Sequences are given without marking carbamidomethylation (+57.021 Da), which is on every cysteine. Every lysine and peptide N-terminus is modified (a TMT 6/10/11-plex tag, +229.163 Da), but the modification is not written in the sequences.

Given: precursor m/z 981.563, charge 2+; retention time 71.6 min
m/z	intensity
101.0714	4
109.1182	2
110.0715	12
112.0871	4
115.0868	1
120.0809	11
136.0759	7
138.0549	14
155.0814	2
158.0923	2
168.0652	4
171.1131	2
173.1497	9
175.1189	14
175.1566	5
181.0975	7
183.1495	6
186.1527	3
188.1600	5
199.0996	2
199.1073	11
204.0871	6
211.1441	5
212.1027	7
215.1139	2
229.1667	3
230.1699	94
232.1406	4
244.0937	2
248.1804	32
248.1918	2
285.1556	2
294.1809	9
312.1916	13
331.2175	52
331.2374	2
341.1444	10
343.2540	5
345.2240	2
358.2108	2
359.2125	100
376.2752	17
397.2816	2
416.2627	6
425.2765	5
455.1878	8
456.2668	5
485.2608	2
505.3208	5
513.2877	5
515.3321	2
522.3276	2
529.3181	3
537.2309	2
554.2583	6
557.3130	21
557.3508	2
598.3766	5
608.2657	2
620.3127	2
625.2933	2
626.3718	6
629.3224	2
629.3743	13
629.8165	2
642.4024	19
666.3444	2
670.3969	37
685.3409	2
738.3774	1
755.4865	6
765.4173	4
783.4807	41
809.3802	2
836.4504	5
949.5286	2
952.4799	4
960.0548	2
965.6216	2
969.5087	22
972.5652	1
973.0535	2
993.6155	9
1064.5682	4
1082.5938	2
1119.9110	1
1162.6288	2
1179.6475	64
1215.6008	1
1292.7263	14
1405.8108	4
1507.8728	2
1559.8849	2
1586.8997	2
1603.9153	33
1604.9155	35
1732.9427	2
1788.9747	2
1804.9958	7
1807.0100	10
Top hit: EPTIIPIPNENVAIGR [99%]
Modifications: only the fixed ones
Intensity explained: 75%
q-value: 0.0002
Protein: Metalloendopeptidase (LOC100699707, A0A669CGE3)
Residues: 217-232
Taxon: Oreochromis niloticus
Measured neutral mass: 1961.111 Da
What each peak is:
- y1, 175.12
- y2, 232.14
- y3, 345.22
- y4, 416.26
- y5, 515.33
- y6, 629.37
- y9, 969.51
- y9++, 485.26
- y10, 1082.59
- y11, 1179.65
- y12, 1292.73
- y13, 1405.81
- y15, 1603.92
- b1, 359.21
- b2, 456.27
- b3, 557.31
- b4, 670.40
- b5, 783.48
- b7, 993.62
- y1-NH3, 158.09
- y2-NH3, 215.11
- y9-NH3, 952.48
- y11-NH3, 1162.63
- y15-NH3, 1586.90
- a1, 331.22
- a3, 529.32
- a4, 642.40
- a5, 755.49
- a7, 965.62
- precursor-H2O++, 972.57
- precursor-NH3++, 973.05
- VA internal, 171.11
- PT-H2O internal, 181.10
- IP-CO internal, 183.15
- PT internal, 199.11
- IP internal, 211.14
- PN internal, 212.10
- NE internal, 244.09
- NVA internal, 285.16
- PTI-H2O internal, 294.18
- PTI internal, 312.19
- PNE internal, 341.14
- PTII internal, 425.28
- PNEN internal, 455.19
- PTIIP internal, 522.33
- PNENV internal, 554.26
- PNENVA internal, 625.29
- imm R-NH3, 112.09
- whole tag, 230.17
- y15 iso1, 1604.92

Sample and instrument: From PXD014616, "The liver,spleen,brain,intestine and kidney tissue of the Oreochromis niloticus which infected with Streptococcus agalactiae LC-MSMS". Sample source (organism): Oreochromis niloticus niloticus. Nile tilapia were infected with a virulent Streptococcus agalactiae strain (HN016) or its attenuated passage-derived strain (YM001), alongside uninfected controls, to study how the pathogen causes acute meningitis. Host tissues were analysed by TMT-labelled quantitative proteomics with high-pH peptide fractionation. Sample details: fraction: 10. Digestion enzyme: trypsin. Fragment spectra were generated by HCD and measured on Q Exactive.